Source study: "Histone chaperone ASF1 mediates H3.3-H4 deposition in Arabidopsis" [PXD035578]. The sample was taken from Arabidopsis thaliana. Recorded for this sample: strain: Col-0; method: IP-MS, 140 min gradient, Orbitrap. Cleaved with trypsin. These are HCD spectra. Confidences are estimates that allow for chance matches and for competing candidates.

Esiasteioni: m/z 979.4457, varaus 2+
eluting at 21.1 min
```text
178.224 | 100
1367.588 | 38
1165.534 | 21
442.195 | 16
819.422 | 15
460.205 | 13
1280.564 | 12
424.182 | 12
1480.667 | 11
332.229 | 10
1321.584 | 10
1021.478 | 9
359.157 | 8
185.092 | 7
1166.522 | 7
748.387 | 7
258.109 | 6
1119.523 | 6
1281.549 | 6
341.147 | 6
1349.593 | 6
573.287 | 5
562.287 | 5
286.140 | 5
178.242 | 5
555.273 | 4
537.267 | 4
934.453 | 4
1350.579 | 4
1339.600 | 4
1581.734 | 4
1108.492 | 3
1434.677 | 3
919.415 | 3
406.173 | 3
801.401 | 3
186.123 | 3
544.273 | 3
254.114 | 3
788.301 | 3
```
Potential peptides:
1. SSTTTISDGSSDASVS[Formyl]DGKK: 85%
Molecular formula: C76H128N22O38 | Precursor error: +0.4 ppm | Intensity explained: 49% | Bonds covered: 12 of 19 | Order not fixed by the main ion series: S1-T4, S14-V15, S16-D17, G18-K20
Fragment matches: 332.229 y3 +GKK, 562.287 y5 +S[Formyl]D, 748.387 y7 +SV, 819.422 y8 +A, 934.453 y9 +D, 1021.478 y10 +S, 1108.492 y11 +S, 1165.534 y12 +G, 1280.564 y13 +D, 1367.588 y14 +S, 1480.667 y15 +I, 1581.734 y16 +T, 544.273 y5-H2O, 801.401 y8-H2O, 1349.593 y14-H2O, 1350.579 y14-NH3, 258.109 b3-H2O, 359.157 b4-H2O, 460.205 b5-H2O, 573.287 b6-H2O, 919.415 b10-H2O, 186.123 GK internal